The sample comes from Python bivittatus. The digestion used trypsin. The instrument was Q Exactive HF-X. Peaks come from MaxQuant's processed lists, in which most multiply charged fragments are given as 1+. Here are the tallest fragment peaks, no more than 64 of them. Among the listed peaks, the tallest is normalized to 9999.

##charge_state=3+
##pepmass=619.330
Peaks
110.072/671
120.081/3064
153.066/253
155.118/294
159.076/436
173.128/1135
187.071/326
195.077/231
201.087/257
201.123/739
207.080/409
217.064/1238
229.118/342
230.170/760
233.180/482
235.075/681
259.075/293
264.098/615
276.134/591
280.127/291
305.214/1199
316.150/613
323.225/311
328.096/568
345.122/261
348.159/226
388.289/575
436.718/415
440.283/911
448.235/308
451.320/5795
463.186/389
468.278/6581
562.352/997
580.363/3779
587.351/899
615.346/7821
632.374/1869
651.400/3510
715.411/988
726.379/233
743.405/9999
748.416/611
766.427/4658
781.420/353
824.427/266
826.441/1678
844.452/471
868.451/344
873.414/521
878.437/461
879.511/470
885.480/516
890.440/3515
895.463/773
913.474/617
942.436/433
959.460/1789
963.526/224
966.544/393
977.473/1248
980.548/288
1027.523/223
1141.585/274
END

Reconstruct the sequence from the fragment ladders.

The neutral mass of the precursor (m/z 619.330, 3+) is 1854.968 Da.

y series read C-terminus first; origin at water plus a proton (19.018):
y1 451.320: +432.302 = K(+304.21)
y2 580.363: +129.043 = E
y3 651.400: +71.037 = A
y4 766.427: +115.027 = D
y5 879.511: +113.084 = L/I
y6 966.544: +87.033 = S
From the end of the y ladder to the whole peptide (MH+): 889.43 = a stretch of undetermined residues

Stepping through the b ions from the N-terminus, beginning from a proton (1.007):
b1 468.278: +467.271 = Y with the terminal +304.21
b2 615.346: +147.068 = F
b3 743.405: +128.059 = Q
b4 890.440: +147.035 = M(+15.99)
b5 977.473: +87.033 = S

Assigned peptide [TMTpro]-YFQM[Oxidation]SLDAEK[TMTpro], theoretical mass 1854.968 Da. Note that the steps do not separate L from I.

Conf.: 0.99
Assignments: b3 743.41, b2 615.35, b1 468.28, y1 451.32, y4 766.43, y2 580.36, b4 890.44, y3 651.40, imm(F) 120.08, b5-18 959.46, b4-64 826.44, b5 977.47, int M[Oxidation]S-18 217.06, whole tag 305.21, int SL-28 173.13, y2-18 562.35, a3 715.41, a1 440.28, a2 587.35, int SL 201.12, int M[Oxidation]S 235.08, b5-64 913.47, int SLD 316.15, y4-18 748.42, int FQ 276.13, b4-17 873.41, y5 879.51, int DA-28 159.08, int M[Oxidation]S-28 207.08, y6 966.54, int M[Oxidation]SLD 463.19, int LD 229.12, int DA 187.07, b7-64 1141.59, int AE 201.09, b3-17 726.38, int M[Oxidation]SL 348.16